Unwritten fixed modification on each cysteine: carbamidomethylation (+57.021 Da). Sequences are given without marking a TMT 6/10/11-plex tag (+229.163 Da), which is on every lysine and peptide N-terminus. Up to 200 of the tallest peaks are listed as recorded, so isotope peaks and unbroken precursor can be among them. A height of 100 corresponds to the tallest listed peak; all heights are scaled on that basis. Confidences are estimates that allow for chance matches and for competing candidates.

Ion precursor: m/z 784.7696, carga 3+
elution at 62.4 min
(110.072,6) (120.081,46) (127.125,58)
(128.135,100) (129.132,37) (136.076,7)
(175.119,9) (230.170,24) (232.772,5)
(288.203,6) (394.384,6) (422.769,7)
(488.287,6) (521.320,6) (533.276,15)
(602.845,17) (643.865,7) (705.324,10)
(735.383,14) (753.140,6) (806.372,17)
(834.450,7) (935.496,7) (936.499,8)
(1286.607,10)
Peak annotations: 127.125 is tag reporter, 128.135 is tag reporter, 129.132 is tag reporter, 175.119 is y1, 230.170 is tag ion, 288.203 is y2, 422.769 is b4++, 488.287 is b5++, 643.865 is b8-H2O++, 735.383 is y7, 834.450 is y8, 935.496 is y9, 936.499 is y9 isotope
Top candidate: KAGEMVETLTVGGTTMIR
Reliability: very likely, 90%
Competing matches: n/a
PTMs: only the fixed ones
Chemical formula: C95[13C]8H180N24[15N]2O31S2
Monoisotopic mass: 2351.2958 Da
Error: -3.8 ppm
Backbone bonds with an ion: 7 of 17
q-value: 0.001
Protein's organism: Danio rerio
Neutral mass: 2351.287 Da
Peptide ends: one end was not made by the enzyme

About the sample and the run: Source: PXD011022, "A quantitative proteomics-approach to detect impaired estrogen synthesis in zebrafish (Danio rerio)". The sample was obtained from Danio rerio. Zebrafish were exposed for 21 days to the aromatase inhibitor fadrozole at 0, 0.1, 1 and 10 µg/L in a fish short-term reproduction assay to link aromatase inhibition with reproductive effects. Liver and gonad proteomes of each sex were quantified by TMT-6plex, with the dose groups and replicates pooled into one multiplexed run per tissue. The protease used was trypsin. The experiment used Q Exactive as its mass spectrometer.